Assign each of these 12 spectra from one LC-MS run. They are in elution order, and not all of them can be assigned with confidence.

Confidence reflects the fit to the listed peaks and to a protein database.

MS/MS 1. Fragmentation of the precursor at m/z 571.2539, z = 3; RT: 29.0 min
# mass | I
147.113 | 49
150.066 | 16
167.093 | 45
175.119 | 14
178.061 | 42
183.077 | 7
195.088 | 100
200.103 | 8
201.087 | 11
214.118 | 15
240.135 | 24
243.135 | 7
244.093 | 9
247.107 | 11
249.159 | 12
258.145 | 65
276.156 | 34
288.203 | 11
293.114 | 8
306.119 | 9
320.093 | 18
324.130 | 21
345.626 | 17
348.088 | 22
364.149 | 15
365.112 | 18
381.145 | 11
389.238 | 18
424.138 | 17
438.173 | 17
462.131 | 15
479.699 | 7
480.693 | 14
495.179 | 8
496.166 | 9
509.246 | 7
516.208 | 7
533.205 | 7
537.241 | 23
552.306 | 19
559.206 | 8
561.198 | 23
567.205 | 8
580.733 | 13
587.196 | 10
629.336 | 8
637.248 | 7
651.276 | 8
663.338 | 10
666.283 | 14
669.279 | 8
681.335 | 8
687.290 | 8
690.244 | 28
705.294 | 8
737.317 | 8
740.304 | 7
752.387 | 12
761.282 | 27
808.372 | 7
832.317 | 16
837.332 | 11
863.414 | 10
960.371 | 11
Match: GHENVEAAQAEYIEK + an aluminium ion in place of three protons (+23.958 Da) (site open), strong
Source protein: Propionyl-CoA carboxylase beta chain, mitochondrial (PCCB, P05166)
Location: 475-489
Marked peaks: {"147.113": "y1", "167.093": "a2", "183.077": "int. AE-H2O", "195.088": "b2", "200.103": "int. AQ", "201.087": "int. AE", "214.118": "int. NV", "243.135": "int. IE", "244.093": "int. EN", "258.145": "y2-H2O", "276.156": "y2", "293.114": "int. EY", "306.119": "b3-H2O", "324.130": "b3", "345.626": "b6^2", "364.149": "int. AEY", "381.145": "b7^2", "389.238": "y3", "424.138": "int. E(+23.96)AAQ", "438.173": "b4", "480.693": "b9^2", "496.166": "int. ENVE(+23.96)", "509.246": "a5", "516.208": "b10^2", "537.241": "b5", "552.306": "y4", "580.733": "b11^2", "663.338": "y5-H2O", "681.335": "y5", "690.244": "b6", "752.387": "y6", "761.282": "b7", "832.317": "b8", "863.414": "y7-NH3", "960.371": "b9"}

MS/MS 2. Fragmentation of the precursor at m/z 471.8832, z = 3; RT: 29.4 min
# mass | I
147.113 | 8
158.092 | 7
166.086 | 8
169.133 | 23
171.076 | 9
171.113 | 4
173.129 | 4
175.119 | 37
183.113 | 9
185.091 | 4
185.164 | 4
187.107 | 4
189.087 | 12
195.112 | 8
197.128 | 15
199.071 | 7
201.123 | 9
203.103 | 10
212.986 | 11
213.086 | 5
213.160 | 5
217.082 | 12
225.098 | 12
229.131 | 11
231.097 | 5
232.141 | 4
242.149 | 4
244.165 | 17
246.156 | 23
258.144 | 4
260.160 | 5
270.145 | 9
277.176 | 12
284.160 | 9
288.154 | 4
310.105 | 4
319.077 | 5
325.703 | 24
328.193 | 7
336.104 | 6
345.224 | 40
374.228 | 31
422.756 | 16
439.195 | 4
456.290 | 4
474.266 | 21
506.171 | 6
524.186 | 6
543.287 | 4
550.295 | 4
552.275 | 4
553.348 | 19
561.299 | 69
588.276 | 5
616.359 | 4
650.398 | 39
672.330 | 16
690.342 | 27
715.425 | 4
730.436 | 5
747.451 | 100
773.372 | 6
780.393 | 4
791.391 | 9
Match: LC(+119.00)TSVTESEVAR, strong
Chemical formula: C55H96N16O23S2
Error: +0.1 ppm
Source protein: Mitochondrial-processing peptidase subunit beta (PMPCB, O75439)
Location: 388-399
Marked peaks: {"158.092": "y1-NH3", "175.119": "y1", "229.131": "y2-NH3", "246.156": "y2", "270.145": "int. TSV-H2O", "288.154": "int. TSV", "336.104": "b2", "345.224": "y3", "474.266": "y4", "506.171": "b4-H2O", "524.186": "b4", "543.287": "y5-H2O", "561.299": "y5", "672.330": "y6-H2O", "690.342": "y6", "773.372": "y7-H2O", "791.391": "y7"}

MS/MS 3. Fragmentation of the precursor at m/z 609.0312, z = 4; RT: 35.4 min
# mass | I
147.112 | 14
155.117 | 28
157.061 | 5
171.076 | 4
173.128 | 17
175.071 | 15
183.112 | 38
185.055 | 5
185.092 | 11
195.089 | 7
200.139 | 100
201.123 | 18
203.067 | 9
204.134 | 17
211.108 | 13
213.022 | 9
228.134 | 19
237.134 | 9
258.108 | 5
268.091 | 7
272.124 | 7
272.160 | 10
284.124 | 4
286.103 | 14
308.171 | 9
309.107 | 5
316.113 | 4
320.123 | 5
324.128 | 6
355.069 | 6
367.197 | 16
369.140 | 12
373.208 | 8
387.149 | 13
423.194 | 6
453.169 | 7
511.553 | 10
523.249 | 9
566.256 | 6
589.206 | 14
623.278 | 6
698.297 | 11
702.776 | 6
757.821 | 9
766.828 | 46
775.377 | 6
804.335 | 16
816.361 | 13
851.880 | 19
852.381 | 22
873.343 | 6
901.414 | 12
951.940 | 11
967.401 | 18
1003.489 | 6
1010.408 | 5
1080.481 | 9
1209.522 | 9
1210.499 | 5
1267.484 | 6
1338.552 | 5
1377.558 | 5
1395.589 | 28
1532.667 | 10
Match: none found

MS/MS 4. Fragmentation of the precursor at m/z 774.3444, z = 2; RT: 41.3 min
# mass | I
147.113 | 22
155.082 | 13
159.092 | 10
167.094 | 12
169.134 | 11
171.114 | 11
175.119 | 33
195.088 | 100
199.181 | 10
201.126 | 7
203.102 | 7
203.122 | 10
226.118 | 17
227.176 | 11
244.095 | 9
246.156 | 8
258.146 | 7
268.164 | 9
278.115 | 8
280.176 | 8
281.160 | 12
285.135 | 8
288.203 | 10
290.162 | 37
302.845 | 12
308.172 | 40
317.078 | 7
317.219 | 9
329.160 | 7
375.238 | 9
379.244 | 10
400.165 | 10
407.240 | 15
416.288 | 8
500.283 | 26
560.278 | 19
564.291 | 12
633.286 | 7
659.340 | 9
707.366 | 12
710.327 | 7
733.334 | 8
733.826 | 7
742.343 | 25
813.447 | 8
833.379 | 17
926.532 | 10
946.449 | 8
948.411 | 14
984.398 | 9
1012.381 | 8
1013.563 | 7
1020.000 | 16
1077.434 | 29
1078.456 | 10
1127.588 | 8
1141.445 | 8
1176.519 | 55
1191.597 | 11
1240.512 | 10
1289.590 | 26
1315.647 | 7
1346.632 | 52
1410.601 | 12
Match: HGIVEDW(+31.99)DLM(+15.99)ER, strong
Chemical formula: C65H98N18O24S
Error: +1.3 ppm
Source protein: Actin-related protein 3 (ACTR3, P61158)
Location: 80-91
Marked peaks: {"159.092": "Imm-W", "167.094": "a2", "175.119": "y1", "195.088": "b2", "280.176": "a3", "290.162": "b3-H2O", "308.172": "b3", "379.244": "a4", "407.240": "b4", "500.283": "y4-CH4SO", "564.291": "y4", "742.343": "p-CH4SO^2", "833.379": "y6-CH4SO", "948.411": "y7-CH4SO", "984.398": "b8", "1141.445": "y8", "1176.519": "y9-CH4SO", "1240.512": "y9", "1289.590": "y10-CH4SO", "1410.601": "y11"}

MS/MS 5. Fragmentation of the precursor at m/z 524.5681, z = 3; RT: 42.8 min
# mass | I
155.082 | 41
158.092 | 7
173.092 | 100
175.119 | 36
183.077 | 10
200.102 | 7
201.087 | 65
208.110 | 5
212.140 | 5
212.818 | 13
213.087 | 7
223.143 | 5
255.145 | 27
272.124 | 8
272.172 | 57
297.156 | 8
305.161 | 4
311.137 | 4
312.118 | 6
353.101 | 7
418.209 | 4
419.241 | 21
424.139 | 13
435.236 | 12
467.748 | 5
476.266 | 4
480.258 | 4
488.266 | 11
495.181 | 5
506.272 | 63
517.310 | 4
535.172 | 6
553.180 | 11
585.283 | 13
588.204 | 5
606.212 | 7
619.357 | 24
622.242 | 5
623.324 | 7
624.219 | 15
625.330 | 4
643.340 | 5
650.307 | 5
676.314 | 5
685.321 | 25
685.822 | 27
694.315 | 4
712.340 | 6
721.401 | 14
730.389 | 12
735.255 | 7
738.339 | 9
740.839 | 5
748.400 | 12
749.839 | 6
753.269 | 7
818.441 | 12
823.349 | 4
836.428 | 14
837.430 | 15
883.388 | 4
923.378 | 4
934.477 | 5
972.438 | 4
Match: AEAEAQAEELSFPR with an aluminium ion in place of three protons (+23.958 Da) (unlocalised), strong
Source protein: Pyruvate carboxylase, mitochondrial (PC, P11498)
Location: 929-942
Marked peaks: {"158.092": "y1-NH3", "173.092": "a2", "175.119": "y1", "183.077": "b2-H2O", "200.102": "int. AQ", "201.087": "b2", "255.145": "y2-NH3", "272.124": "b3", "272.172": "y2", "353.101": "int. QAE(+23.96)", "419.241": "y3", "424.139": "int. AQAE(+23.96)", "488.266": "y4-H2O", "506.272": "y4", "619.357": "y5", "730.389": "y6-H2O", "748.400": "y6", "883.388": "y7-H2O", "972.438": "y8"}

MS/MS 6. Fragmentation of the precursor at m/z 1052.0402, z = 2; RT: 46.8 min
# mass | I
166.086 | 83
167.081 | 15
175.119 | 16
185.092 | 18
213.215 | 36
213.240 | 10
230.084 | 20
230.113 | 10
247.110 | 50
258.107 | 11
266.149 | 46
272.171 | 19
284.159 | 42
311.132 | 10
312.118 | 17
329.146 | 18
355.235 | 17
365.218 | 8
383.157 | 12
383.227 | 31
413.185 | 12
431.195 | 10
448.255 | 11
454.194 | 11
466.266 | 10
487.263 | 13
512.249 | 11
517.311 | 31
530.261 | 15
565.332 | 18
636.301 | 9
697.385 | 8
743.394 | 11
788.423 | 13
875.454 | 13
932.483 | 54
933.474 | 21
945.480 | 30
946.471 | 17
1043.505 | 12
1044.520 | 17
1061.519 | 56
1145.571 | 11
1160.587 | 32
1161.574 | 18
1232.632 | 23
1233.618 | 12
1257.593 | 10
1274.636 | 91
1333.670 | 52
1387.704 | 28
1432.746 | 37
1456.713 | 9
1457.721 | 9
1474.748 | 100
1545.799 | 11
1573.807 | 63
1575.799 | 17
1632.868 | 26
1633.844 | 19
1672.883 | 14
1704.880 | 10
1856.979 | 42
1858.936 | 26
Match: QEAAASLVTSTVGQQN(+0.98)GSVVR, moderate; alternatively QEAAASLVTSTVGQ(+0.98)QNGSVVR, very weak; alternatively QEAAASLVTSTVGQQ(+0.98)NGSVVR, very weak
The peaks do not settle the modification site.
Source protein: Host cell factor 1 (HCFC1, P51610)
Location: 1053-1073
Marked peaks, assuming the first: {"175.119": "y1", "230.113": "a2", "258.107": "b2", "311.132": "b3-H2O", "312.118": "b3-NH3", "329.146": "b3", "383.157": "b4-NH3", "454.194": "b5-NH3", "517.311": "y5", "945.480": "y9", "1145.571": "y11", "1232.632": "y12", "1333.670": "y13", "1432.746": "y14", "1545.799": "y15", "1632.868": "y16"}

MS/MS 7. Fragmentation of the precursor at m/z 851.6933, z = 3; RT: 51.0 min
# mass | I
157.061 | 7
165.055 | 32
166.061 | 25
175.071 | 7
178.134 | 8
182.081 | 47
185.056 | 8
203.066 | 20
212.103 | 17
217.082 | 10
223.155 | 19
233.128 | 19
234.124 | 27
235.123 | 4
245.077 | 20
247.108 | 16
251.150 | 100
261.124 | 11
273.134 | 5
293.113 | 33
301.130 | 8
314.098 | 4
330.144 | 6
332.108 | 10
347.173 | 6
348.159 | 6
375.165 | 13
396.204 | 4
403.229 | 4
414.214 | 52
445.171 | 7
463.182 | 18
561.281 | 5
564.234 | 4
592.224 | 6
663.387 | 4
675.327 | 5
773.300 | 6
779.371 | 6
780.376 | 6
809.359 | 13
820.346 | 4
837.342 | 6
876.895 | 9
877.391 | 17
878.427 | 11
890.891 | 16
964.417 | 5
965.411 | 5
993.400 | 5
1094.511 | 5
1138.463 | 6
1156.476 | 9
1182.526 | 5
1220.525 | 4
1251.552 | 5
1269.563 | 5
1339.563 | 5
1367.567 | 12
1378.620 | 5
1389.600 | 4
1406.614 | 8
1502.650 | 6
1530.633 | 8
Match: LHYFNSDSFASHPNYPYSDEY, very strong
Chemical formula: C118H149N27O38
Error: +0.9 ppm
Source protein: Aldo-keto reductase family 1 member C3 (AKR1C3, P42330)
Location: 303-323
Marked peaks: {"175.071": "int. SD-CO", "182.081": "y1", "185.056": "int. SD-H2O", "203.066": "int. SD", "212.103": "int. PN", "217.082": "int. DE-CO", "223.155": "a2", "233.128": "int. YP-CO", "245.077": "int. DE", "251.150": "b2", "261.124": "int. YP", "273.134": "int. HY-CO", "293.113": "y2-H2O", "301.130": "int. HY", "314.098": "int. SDE-H2O", "330.144": "int. PYS-H2O", "332.108": "int. SDE", "348.159": "int. PYS", "375.165": "int. PNY", "396.204": "b3-H2O", "414.214": "b3", "463.182": "int. PYSD", "561.281": "b4", "592.224": "int. PYSDE", "675.327": "b5", "773.300": "y6", "809.359": "b14^2", "877.391": "b7", "890.891": "b15^2", "964.417": "b8", "1182.526": "b10", "1251.552": "b11-H2O", "1269.563": "b11", "1378.620": "a12", "1389.600": "b12-NH3", "1406.614": "b12"}

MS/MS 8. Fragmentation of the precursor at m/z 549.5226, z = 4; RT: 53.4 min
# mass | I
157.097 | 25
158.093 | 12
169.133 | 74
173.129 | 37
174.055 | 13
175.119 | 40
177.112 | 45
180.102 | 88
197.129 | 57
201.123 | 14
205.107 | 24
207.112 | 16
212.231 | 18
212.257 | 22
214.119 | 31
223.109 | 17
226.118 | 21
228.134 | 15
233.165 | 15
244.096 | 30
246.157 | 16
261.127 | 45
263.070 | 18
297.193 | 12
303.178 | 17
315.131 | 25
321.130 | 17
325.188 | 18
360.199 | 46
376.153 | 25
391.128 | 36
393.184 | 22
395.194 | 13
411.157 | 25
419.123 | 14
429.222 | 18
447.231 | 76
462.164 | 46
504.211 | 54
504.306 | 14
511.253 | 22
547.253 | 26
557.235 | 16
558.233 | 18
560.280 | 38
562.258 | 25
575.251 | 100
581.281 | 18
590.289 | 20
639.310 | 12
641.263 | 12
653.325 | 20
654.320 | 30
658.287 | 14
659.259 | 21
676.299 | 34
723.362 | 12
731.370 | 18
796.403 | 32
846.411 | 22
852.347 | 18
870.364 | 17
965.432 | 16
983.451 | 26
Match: unknown

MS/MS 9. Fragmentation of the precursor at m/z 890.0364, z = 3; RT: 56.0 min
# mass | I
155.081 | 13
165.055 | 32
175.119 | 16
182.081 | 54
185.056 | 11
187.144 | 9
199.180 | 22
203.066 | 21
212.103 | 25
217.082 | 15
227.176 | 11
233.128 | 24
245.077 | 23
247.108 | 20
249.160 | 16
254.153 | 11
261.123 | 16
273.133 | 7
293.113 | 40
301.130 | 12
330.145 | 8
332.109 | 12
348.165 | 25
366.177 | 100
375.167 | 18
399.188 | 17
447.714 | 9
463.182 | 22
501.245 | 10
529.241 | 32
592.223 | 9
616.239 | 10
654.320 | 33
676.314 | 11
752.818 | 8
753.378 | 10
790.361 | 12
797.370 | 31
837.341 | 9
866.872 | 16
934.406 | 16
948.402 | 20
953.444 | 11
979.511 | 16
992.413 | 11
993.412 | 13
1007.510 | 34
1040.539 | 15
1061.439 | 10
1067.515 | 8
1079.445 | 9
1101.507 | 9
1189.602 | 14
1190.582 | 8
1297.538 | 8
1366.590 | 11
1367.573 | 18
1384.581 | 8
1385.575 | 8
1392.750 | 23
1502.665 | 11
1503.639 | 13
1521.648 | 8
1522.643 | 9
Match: N(+0.98)LHYFNSDSFASHPNYPYSDEY, very strong
Chemical formula: C122H154N28O41
Error: +1.8 ppm
Source protein: Aldo-keto reductase family 1 member C3 (AKR1C3, P42330)
Location: 302-323
Marked peaks: {"182.081": "y1", "293.113": "y2-H2O", "330.145": "b5-NH3^2", "332.109": "int. SDE", "348.165": "b3-H2O", "366.177": "b3", "375.167": "int. PNY", "463.182": "int. PYSD", "501.245": "a4", "529.241": "b4", "592.223": "int. PYSDE", "676.314": "b5", "752.818": "b13-NH3^2", "866.872": "b15^2", "948.402": "b16^2", "992.413": "b8", "993.412": "b8 iso1", "1061.439": "b9-H2O", "1079.445": "b9", "1297.538": "b11", "1384.581": "b12", "1385.575": "b12 iso1", "1503.639": "b13-H2O", "1521.648": "b13", "1522.643": "b13 iso1"}

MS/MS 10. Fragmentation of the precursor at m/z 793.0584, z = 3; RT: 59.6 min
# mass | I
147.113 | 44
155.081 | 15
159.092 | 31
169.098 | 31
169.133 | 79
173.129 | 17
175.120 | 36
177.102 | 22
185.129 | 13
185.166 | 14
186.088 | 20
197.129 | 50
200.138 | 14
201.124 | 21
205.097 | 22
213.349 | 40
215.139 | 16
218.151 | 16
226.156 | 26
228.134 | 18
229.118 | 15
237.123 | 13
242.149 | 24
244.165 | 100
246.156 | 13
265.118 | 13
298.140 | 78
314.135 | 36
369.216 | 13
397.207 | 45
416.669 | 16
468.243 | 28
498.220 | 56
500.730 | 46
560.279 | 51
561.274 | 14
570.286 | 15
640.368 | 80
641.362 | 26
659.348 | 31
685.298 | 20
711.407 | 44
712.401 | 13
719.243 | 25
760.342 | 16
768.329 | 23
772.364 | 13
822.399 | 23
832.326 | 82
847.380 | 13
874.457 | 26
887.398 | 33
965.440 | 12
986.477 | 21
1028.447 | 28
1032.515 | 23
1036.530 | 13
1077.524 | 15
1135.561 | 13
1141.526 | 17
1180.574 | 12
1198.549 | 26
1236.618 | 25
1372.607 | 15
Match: LN(+0.98)DGHFM(+15.99)PVLGFGTYAPAEVPK, strong
Chemical formula: C110H161N25O32S
Error: +3.1 ppm
Marked peaks: {"147.113": "y1", "201.124": "a2", "226.156": "y2-H2O", "229.118": "b2", "244.165": "y2", "298.140": "int. PAE", "397.207": "int. PAEV", "416.669": "b7^2", "640.368": "y6", "685.298": "b6", "711.407": "y7", "768.329": "b7-CH4SO", "832.326": "b7", "874.457": "y8", "1028.447": "b9", "1141.526": "b10", "1198.549": "b11", "1236.618": "y12"}

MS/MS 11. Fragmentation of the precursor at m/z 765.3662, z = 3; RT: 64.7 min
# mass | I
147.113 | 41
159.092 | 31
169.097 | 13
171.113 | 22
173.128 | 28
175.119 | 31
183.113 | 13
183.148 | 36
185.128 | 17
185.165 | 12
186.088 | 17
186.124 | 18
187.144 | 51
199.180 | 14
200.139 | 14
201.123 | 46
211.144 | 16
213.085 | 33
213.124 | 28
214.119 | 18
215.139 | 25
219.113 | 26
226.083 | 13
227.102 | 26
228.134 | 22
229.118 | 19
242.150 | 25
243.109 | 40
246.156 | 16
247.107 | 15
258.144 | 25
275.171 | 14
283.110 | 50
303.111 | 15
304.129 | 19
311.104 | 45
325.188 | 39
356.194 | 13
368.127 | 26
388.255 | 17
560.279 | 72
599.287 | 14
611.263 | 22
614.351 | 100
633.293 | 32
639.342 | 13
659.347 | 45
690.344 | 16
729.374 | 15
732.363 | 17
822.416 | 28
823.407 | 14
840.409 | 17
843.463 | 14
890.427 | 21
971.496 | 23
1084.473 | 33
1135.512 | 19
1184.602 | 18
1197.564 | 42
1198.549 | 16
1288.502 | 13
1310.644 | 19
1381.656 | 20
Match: M(+15.99)YGISLCQAILDETKGDYEK picked at isotope +1, strong
Chemical formula: C99H157N23O35S2
Source protein: Annexin A1 (ANXA1, P04083)
Location: 318-337
Marked peaks: {"147.113": "y1", "247.107": "b2-CH4SO", "258.144": "y2-H2O", "283.110": "a2", "303.111": "int. CQA", "304.129": "b3-CH4SO", "311.104": "b2", "368.127": "b3", "599.287": "y10^2", "611.263": "y5", "840.409": "y7", "1084.473": "y9", "1197.564": "y10", "1310.644": "y11"}

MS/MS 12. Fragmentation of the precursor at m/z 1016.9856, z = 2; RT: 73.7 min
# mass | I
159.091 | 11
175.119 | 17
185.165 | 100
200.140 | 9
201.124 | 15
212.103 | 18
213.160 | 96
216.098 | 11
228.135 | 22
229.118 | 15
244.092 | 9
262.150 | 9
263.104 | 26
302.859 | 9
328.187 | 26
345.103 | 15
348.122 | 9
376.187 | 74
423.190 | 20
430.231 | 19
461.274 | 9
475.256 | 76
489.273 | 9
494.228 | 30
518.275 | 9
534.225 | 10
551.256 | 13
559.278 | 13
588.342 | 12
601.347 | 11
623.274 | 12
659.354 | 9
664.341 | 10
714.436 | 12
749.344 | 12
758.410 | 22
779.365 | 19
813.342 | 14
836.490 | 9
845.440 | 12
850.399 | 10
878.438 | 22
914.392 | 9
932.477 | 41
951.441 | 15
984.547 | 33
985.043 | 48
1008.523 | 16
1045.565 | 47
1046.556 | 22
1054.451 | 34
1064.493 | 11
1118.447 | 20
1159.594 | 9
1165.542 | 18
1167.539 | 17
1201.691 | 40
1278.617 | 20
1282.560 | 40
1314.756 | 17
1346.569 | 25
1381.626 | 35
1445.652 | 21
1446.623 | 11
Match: VIFDIVDLCTTW(+3.99)EAM(+15.99)EK, strong
Chemical formula: C90H141N19O30S2
Error: +1.6 ppm
Source protein: Aldo-keto reductase family 1 member C3 (AKR1C3, P42330)
Location: 137-153
Marked peaks: {"159.091": "Imm-W", "185.165": "a2", "213.160": "b2", "328.187": "int. DIV", "348.122": "int. EAM(+15.99)", "376.187": "int. IFD", "423.190": "y3", "430.231": "y4-CH4SO", "475.256": "b4", "489.273": "int. IFDI", "494.228": "y4", "588.342": "b5", "623.274": "y5", "749.344": "y6-CH4SO", "813.342": "y6", "850.399": "y7-CH4SO", "914.392": "y7", "951.441": "y8-CH4SO", "1054.451": "y9-CH4SO", "1118.447": "y9", "1167.539": "y10-CH4SO", "1282.560": "y11-CH4SO", "1346.569": "y11", "1381.626": "y12-CH4SO", "1445.652": "y12"}

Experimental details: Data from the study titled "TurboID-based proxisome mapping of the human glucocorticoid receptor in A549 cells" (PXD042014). Sample organism: Homo sapiens. Enzyme used for proteolysis: trypsin. Fragmentation: HCD; instrument: Q Exactive HF.